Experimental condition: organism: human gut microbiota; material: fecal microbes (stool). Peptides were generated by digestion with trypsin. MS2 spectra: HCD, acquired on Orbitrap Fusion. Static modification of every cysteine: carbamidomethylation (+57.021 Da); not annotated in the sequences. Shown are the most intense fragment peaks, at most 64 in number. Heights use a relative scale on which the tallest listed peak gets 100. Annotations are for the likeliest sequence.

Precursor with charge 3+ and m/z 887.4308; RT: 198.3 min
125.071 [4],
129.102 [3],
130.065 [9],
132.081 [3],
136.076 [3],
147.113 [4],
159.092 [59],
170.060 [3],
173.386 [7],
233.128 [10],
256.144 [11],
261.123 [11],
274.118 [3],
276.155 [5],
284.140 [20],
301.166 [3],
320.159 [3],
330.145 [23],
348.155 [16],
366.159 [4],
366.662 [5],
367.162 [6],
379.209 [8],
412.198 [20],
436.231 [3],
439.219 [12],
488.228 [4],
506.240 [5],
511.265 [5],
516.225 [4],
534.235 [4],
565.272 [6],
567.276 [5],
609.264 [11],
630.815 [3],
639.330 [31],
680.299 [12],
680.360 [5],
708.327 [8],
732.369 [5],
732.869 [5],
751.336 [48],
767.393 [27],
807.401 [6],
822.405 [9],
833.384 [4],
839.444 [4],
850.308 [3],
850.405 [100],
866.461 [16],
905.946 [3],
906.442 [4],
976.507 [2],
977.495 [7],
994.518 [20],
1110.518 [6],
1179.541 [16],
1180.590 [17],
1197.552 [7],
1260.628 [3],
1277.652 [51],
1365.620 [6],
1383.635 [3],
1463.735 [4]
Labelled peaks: 147.113 y1; 276.155 y2; 439.219 y3; 567.276 y4; 284.140 y4^2+; 680.360 y5; 767.393 y6; 866.461 y7; 994.518 y8; 1180.590 y9; 1277.652 y10; 639.330 y10^2+; 1463.735 y11; 732.369 y11^2+; 905.946 y14^2+; 379.209 b3; 436.231 b4; 565.272 b5; 680.299 b6; 751.336 b7; 850.405 b8; 1110.518 b10; 1197.552 b11; 1383.635 b12; 129.102 y1-H2O; 976.507 y8-H2O; 977.495 y8-NH3; 1260.628 y10-NH3; 630.815 y10-NH3^2+; 1179.541 b11-H2O; 1365.620 b12-H2O; 822.405 a8; 233.128 internal PY-CO; 261.123 internal PY; 274.118 internal SW; 330.145 internal PYS-H2O; 348.155 internal PYS; 412.198 internal PWQ; 511.265 internal PWQV; 534.235 internal PYSW; 136.076 imm Y; 159.092 imm W; 732.869 y11^2+ iso1; 906.442 y14^2+ iso1
Call: [+43.0058]-VVHGEDAVPYSWPWQVSLQYEK
Match probability: 80%